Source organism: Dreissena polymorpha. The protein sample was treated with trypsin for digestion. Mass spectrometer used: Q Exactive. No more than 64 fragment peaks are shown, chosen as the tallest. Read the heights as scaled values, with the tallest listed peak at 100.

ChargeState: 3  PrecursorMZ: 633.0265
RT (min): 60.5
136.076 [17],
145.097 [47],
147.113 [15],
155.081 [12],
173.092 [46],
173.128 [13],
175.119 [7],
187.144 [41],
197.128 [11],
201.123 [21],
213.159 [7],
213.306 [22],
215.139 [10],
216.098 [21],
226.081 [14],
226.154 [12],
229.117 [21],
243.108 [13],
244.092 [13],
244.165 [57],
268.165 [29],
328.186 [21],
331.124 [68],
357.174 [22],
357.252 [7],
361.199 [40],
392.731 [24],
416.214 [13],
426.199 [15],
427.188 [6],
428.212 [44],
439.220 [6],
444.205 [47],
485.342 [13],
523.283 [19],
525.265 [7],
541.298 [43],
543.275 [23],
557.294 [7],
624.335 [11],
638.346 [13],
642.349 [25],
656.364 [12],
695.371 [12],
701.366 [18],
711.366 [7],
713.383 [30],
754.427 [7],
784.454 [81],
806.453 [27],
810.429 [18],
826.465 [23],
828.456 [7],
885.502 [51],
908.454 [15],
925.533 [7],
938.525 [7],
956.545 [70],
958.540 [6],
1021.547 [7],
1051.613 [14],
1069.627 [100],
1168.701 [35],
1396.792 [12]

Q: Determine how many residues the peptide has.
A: Peptide length = 18 residues.

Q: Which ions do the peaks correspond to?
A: 147.113 y1, 244.165 y2, 357.252 y3, 485.342 y4, 784.454 y7, 392.731 y7^2+, 885.502 y8, 956.545 y9, 1069.627 y10, 1168.701 y11, 1396.792 y13, 806.453 y15^2+, 173.092 b2, 828.456 b8, 226.154 y2-H2O, 938.525 y9-H2O, 1051.613 y10-H2O, 754.427 y14-NH3^2+, 155.081 b2-H2O, 268.165 b3-H2O, 711.366 b7-H2O, 810.429 b8-H2O, 145.097 a2, 173.128 int(IS-CO), 187.144 int(TI-CO), 197.128 int(TI-H2O), 201.123 int(IS), 213.159 int(LV), 215.139 int(TI), 216.098 int(SQ), 229.117 int(DL), 244.092 int(QD), 328.186 int(DLV), 331.124 int(SQD), 357.174 int(QDL), 428.212 int(PSDK), 444.205 int(ISQD), 541.298 int(PSDKL), 638.346 int(PSDKLP)

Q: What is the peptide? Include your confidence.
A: ATISQDLVLATPSDKLPK
Confidence in the match: firm
Also possible: none

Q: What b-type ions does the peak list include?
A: b2 and b8.

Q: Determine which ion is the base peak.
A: For m/z 1069.627, the assignment is y10: the last 10 residues (LATPSDKLPK), charge 1+.

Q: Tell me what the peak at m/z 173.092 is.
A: Peak m/z 173.092 -> b2: the first 2 residues (AT), charge 1+.

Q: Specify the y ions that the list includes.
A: y1, y2, y3, y4, y7, y8, y9, y10, y11, y13 and y15.